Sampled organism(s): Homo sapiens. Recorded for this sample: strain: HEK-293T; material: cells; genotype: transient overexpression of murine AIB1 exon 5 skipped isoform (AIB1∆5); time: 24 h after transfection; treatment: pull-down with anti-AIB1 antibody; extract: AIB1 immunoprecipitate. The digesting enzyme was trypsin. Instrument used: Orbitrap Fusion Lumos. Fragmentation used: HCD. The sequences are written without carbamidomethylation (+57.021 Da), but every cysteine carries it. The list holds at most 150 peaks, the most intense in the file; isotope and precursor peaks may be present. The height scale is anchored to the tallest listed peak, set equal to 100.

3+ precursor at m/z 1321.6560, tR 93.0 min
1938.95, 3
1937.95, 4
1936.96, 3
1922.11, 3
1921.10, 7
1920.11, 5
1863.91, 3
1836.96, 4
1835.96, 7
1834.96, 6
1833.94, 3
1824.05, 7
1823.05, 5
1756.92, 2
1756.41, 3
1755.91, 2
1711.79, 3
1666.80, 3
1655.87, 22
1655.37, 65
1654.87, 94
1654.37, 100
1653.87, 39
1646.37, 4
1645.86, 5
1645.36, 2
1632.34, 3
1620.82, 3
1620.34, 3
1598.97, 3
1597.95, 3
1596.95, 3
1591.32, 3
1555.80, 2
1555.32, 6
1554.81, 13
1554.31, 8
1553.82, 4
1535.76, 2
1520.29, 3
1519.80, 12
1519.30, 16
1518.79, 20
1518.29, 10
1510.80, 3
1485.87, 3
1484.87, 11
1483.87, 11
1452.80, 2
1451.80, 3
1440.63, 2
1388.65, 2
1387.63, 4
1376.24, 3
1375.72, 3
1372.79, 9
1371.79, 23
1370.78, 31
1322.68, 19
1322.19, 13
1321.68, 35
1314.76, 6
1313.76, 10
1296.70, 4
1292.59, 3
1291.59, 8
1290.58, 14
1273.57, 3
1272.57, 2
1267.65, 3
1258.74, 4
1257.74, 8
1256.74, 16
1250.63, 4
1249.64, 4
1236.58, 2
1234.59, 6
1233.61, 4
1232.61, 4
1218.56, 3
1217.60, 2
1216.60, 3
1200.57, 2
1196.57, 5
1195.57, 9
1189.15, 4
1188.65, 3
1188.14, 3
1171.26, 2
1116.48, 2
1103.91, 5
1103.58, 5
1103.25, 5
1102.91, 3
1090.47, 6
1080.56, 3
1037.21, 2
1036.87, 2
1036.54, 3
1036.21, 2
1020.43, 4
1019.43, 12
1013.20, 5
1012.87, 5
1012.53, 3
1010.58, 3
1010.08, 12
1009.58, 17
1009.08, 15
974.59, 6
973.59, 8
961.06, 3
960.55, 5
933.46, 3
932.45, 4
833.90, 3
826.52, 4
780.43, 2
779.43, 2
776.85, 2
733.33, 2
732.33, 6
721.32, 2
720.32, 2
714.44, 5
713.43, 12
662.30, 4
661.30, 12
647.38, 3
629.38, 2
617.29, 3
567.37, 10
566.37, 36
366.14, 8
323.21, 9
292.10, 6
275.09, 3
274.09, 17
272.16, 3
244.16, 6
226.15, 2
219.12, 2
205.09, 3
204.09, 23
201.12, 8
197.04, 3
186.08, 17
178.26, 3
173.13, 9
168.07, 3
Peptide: TVAPSTCSKPTCPPPELLGGPSVFIFPPKPK with O-linked sugar of composition HexNAc1Hex1NeuAc1 (+656.228 Da) (unlocalised), probable
Neutral mass: 3961.946 Da
Marked peaks: oxonium HexNAc-2H2O (168.07), a2+ (173.13), oxonium HexNAc-H2O (186.08), b2+ (201.12), oxonium HexNAc (204.09), oxonium HexNAc M+1 (205.09), y2-H2O+ (226.15), y2+ (244.16), b3+ (272.16), oxonium NeuAc-H2O (274.09), oxonium NeuAc-H2O M+1 (275.09), oxonium NeuAc (292.10), int. PPK (323.21), oxonium HexHexNAc (366.14), y5+ (566.37), y5+ M+1 (567.37), int. PPPELL (647.38), int. PSTCSK (661.30), int. PSTCSK M+1 (662.30), y6+ (713.43), y6+ M+1 (714.44), y7+ (826.52), b9+ (932.45), b9+ M+1 (933.46), y18++ (960.55), y18++ M+1 (961.06), y8+ (973.59), y8+ M+1 (974.59), y19++ (1009.08), y19++ M+1 (1009.58), y19++ M+2 (1010.08), y19++ M+3 (1010.58), y28+++ (1012.53), y28+++ M+1 (1012.87), y28+++ M+2 (1013.20), y29+++ (1036.21), y29+++ M+1 (1036.54), y29+++ M+2 (1036.87), y29+++ M+3 (1037.21), Y0+++ (1102.91), Y0+++ M+1 (1103.25), Y0+++ M+2 (1103.58), Y0+++ M+3 (1103.91), y22++ (1188.14), y22++ M+1 (1188.65), y22++ M+2 (1189.15), b24-NH3++ (1232.61), y11+ (1256.74), y11+ M+1 (1257.74), y11+ M+2 (1258.74), b12-H2O+ (1272.57), b12-H2O+ M+1 (1273.57), b12+ (1290.58), b12+ M+1 (1291.59), b12+ M+2 (1292.59), y12+ (1313.76), y12+ M+1 (1314.76), y13+ (1370.78), y13+ M+1 (1371.79), y13+ M+2 (1372.79), y25++ (1375.72), b13+ (1387.63), y14+ (1483.87), y14+ M+1 (1484.87), y14+ M+2 (1485.87), y28++ (1518.29), y28++ M+1 (1518.79), y28++ M+2 (1519.30), y28++ M+3 (1519.80), y29++ (1553.82), y29++ M+1 (1554.31), y29++ M+2 (1554.81), y29++ M+3 (1555.32), y15+ (1596.95), y15+ M+1 (1597.95), y15+ M+2 (1598.97), Y0++ (1653.87), Y0++ M+1 (1654.37), Y0++ M+2 (1654.87), Y0++ M+3 (1655.37), y17+ (1823.05), y17+ M+1 (1824.05), y18+ (1920.11), y18+ M+1 (1921.10), y18+ M+2 (1922.11), b18+ (1936.96), b18+ M+1 (1937.95), b18+ M+2 (1938.95)